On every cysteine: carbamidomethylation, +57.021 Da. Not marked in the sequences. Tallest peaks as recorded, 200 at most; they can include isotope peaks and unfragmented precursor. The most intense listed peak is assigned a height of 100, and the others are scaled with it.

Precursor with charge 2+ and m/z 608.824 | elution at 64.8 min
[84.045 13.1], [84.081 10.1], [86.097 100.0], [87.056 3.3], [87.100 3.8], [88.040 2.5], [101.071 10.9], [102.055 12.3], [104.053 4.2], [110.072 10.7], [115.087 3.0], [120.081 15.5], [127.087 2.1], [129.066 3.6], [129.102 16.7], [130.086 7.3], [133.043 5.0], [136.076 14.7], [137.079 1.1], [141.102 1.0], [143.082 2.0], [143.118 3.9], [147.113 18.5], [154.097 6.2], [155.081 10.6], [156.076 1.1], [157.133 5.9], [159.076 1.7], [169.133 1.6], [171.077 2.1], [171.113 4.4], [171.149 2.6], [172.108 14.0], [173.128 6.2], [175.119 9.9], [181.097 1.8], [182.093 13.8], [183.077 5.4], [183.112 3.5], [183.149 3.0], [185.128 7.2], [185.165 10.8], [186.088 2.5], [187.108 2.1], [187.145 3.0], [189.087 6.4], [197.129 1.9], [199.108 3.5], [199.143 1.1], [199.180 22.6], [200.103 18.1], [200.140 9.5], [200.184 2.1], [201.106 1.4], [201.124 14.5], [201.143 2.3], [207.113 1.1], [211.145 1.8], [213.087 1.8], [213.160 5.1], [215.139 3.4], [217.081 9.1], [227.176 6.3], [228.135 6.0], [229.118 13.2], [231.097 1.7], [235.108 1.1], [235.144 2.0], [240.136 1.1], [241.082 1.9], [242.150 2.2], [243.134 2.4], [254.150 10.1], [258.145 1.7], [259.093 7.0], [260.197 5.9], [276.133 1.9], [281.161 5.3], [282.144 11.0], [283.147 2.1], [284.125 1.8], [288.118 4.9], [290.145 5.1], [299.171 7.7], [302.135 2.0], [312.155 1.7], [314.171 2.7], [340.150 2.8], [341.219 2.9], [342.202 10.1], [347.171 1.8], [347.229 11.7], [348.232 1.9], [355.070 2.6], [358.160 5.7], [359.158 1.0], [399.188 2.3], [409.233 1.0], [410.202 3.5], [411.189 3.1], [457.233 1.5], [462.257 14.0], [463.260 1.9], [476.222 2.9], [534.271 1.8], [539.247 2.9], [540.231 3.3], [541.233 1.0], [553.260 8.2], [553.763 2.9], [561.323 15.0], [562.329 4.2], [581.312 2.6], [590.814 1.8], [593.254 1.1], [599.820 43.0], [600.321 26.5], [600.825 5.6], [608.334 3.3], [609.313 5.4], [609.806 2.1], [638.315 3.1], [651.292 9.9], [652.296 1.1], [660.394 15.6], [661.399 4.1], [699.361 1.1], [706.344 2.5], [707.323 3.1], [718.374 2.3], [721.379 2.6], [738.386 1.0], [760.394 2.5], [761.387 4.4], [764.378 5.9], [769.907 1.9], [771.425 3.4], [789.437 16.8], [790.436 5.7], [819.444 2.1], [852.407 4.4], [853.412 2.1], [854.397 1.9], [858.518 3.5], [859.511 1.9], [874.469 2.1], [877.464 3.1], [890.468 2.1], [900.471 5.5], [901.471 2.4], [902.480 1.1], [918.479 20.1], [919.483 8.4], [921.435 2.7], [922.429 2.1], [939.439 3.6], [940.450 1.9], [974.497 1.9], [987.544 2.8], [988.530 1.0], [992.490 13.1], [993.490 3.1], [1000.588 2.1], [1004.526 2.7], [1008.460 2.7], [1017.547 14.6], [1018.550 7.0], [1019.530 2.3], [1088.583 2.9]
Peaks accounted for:
147.113,y1 +K
260.197,y2 +L
347.229,y3 +S
462.257,y4 +D
561.323,y5 +V
660.394,y6 +V
789.437,y7 +E
918.479,y8 +E
1017.547,y9 +V
1088.583,y10 +A
200.103,b2 +QA
299.171,b3 +V
129.102,y1-H2O
130.086,y1-NH3
771.425,y7-H2O
900.471,y8-H2O
182.093,b2-H2O
183.077,b2-NH3
282.144,b3-NH3
410.202,b4-H2O
411.189,b4-NH3
539.247,b5-H2O
540.231,b5-NH3
638.315,b6-H2O
852.407,b8-H2O
939.439,b9-H2O
101.071,a1
172.108,a2
599.820,precursor-H2O++
143.118,internal-AV-CO
171.113,internal-AV
171.149,internal-VV-CO
173.128,internal-SL-CO
183.112,internal-SL-H2O
199.143,internal-VV
201.124,internal-SL
229.118,internal-VE
231.097,internal-EE-CO
241.082,internal-EE-H2O
259.093,internal-EE
284.125,internal-VDS-H2O
302.135,internal-VDS
314.171,internal-VVD
340.150,internal-VEE-H2O
358.160,internal-VEE
457.233,internal-VEEV
84.045,immonium E-H2O
84.081,immonium K-NH3
86.097,immonium L/I
88.040,immonium D
102.055,immonium E
87.100,immonium L/I isotope
201.106,b2 isotope
283.147,b3-NH3 isotope
348.232,y3 isotope
463.260,y4 isotope
541.233,b5-NH3 isotope
562.329,y5 isotope
600.321,precursor-H2O++ isotope
600.825,precursor-H2O++ 2nd isotope
661.399,y6 isotope
790.436,y7 isotope
853.412,b8-H2O isotope
901.471,y8-H2O isotope
902.480,y8-H2O 2nd isotope
919.483,y8 isotope
940.450,b9-H2O isotope
1018.550,y9 isotope
Assignment: QAVEEVVDSLK
Chance of being right: 0.99
Competing matches: none
Molecular formula: C52H89N13O20
Monoisotopic mass: 1215.6347 Da
Matched intensity: 60%
Bond coverage: 10 of 10
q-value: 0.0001
Neutral mass: 1215.633 Da
Order not shown by the fragments: none

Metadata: Organism of origin: Giardia lamblia ATCC 50803. Experimental condition: material: trophozoite cells; medium: TYI-S-33; strain: WB-C6; genotype: parental, metronidazole sensitive. Proteins were digested with trypsin. MS2 spectra: HCD, acquired on Q Exactive Plus.